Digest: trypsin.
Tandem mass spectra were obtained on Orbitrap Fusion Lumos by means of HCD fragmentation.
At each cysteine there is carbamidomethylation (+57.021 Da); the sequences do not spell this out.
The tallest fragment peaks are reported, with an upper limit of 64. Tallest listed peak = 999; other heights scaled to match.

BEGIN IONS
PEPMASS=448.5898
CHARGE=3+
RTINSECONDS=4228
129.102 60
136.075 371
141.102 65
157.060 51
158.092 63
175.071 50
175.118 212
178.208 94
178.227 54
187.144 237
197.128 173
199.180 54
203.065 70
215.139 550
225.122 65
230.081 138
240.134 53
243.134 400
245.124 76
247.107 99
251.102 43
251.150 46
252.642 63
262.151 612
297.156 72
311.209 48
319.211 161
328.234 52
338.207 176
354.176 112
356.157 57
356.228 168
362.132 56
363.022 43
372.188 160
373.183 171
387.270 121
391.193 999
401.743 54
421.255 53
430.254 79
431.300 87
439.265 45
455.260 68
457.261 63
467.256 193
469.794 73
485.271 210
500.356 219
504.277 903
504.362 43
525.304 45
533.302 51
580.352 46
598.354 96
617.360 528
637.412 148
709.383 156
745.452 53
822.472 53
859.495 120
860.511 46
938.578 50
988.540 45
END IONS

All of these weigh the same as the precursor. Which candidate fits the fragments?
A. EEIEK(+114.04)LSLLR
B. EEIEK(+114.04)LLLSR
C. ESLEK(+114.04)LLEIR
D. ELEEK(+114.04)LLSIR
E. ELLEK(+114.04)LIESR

E, i.e. ELLEK(+114.04)LIESR. The number of matched b and y ions is 2 for A, 4 for B, 1 for C, 4 for D and 10 for E.

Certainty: 0.99
Interpreted peaks: 175.12 y1, 262.15 y2, 391.19 y3, 504.28 y4, 252.64 y4 2+, 617.36 y5, 859.50 y6, 430.25 y6 2+, 988.54 y7, 243.13 b2, 158.09 y1-NH3, 245.12 y2-NH3, 373.18 y3-H2O, 225.12 b2-H2O, 338.21 b3-H2O, 709.38 b5-H2O, 822.47 b6-H2O, 215.14 a2, 328.23 internal K(+114.04)L-CO, 354.18 internal EK(+114.04)-H2O, 356.23 internal K(+114.04)L, 372.19 internal EK(+114.04), 485.27 internal LEK(+114.04), 598.35 internal LLEK(+114.04)